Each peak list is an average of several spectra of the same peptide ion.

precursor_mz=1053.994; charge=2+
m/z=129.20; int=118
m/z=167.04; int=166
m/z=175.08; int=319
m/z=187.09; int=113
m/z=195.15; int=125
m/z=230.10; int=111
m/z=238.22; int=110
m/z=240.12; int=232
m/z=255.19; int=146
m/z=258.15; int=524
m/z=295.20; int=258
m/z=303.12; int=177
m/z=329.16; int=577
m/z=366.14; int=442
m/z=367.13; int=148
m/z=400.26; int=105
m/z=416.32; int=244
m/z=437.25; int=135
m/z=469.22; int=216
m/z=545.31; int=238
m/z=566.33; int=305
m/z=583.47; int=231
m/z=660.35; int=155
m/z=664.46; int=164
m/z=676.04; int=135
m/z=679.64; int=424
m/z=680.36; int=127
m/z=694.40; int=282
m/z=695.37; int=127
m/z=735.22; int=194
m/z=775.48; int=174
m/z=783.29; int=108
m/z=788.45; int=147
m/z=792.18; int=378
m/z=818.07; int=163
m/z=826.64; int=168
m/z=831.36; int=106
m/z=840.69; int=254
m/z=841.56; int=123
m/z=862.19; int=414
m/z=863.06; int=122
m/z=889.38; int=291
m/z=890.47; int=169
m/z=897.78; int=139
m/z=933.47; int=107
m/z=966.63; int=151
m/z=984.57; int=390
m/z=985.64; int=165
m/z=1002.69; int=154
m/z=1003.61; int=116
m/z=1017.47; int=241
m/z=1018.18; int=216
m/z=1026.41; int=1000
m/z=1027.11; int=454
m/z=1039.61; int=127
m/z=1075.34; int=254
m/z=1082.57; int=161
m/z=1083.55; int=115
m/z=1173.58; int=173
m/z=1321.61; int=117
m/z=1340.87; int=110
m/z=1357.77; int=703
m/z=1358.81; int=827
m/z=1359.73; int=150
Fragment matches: y(1) (175.08); y(2) (303.12); y(3) (416.32); y(4) (545.31); y(5) (660.35); y(6) (788.45); y(7) (889.38); y(10) (1173.58); y(12) (1357.77); y(12)^2 (679.64); y(14)^2 (792.18); y(8)-H2O (984.57); y(15)-H3PO4^2 (826.64); y(16)-H3PO4^2 (862.19); y(7) M+1 (890.47); y(8)-H2O M+1 (985.64)
ID: GSAAAS[+79.9663]PQPSGNLTQDELKR
Match confidence: 0.90
Competing matches: GS[+79.9663]AAASPQPSGNLTQDELKR (0.10)
Positional isomers that this scan does not fully resolve.
Modified residues: phosphorylation on S6 | Calculated mass: 2105.9743 Da | Bond coverage: 10 of 19

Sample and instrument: The sample is from Zea mays. For these spectra the fragmentation method was HCD. The fragment scans are low resolution (about ±0.5 m/z).